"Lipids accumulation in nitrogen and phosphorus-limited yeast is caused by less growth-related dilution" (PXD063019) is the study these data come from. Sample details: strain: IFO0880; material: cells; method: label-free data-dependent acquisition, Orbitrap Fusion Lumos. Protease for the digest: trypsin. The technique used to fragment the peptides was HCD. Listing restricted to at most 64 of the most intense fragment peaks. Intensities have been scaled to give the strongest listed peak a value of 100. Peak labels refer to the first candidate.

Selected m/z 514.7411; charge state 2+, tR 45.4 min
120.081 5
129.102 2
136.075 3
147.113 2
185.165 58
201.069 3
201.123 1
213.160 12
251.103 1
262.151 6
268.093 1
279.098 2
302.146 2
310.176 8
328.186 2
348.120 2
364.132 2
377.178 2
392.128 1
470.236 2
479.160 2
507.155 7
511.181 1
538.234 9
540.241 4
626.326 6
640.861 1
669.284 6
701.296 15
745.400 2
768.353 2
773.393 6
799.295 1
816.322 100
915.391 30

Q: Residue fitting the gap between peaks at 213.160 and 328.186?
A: Spacing 115.026 -> aspartate (D), residue mass 115.027.

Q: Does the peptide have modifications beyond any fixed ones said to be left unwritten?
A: Yes, the peptide carries N-ethylmaleimide on C5.

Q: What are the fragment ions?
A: 147.113 = y1 +K, 310.176 = y2 +Y, 538.234 = y3 +C[Nethylmaleimide], 701.296 = y4 +Y, 816.322 = y5 +D, 915.391 = y6 +V, 213.160 = b2 +LV, 328.186 = b3 +D, 129.102 = y1-H2O, 799.295 = y5-NH3, 185.165 = a2, 251.103 = internal-DY-CO, 279.098 = internal-DY, 364.132 = internal-YC[Nethylmaleimide]-CO, 392.128 = internal-YC[Nethylmaleimide], 507.155 = internal-DYC[Nethylmaleimide], 136.075 = Imm-Y

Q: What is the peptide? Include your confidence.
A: LVDYC[Nethylmaleimide]YK
Confidence: very strong
Close rivals: none close